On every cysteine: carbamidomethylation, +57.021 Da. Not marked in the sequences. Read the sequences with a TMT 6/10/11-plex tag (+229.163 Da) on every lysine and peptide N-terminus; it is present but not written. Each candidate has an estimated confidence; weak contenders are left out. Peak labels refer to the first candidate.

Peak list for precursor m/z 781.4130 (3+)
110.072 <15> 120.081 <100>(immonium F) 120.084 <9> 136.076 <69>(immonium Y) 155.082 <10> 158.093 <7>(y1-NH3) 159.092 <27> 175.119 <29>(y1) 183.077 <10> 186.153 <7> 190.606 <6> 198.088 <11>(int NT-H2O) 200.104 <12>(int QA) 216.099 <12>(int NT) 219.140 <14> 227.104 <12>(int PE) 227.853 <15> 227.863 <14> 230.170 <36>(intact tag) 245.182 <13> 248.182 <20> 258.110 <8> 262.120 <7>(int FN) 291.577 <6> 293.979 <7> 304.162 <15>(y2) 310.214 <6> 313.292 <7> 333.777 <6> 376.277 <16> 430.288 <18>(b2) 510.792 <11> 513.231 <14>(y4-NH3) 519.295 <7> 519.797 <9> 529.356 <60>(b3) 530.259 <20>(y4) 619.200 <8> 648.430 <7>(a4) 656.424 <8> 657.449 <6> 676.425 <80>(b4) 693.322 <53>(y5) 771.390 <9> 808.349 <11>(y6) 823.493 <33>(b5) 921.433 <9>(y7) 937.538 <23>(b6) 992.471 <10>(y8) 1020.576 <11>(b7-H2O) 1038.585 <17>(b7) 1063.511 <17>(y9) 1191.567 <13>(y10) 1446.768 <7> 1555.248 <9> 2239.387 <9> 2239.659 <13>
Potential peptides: {"SIVFFNTIQAALDYPEER": "99%"}
Modifications: only the fixed ones
Calculated monoisotopic mass: 2341.2157 Da
Precursor error: +0.6 ppm
Share of listed intensity explained: 69%
Cleavages seen: 15 of 17
Organism: Drosophila melanogaster

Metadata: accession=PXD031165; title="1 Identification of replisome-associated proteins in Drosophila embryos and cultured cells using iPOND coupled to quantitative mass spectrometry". The specimen is from Drosophila melanogaster. Sample details: extract: iPOND streptavidin pull-down of EdU-labelled nascent chromatin; multiplexed conditions: EdU pulse and thymidine chase replicates. Digestion was done with trypsin. Fragmentation | HCD.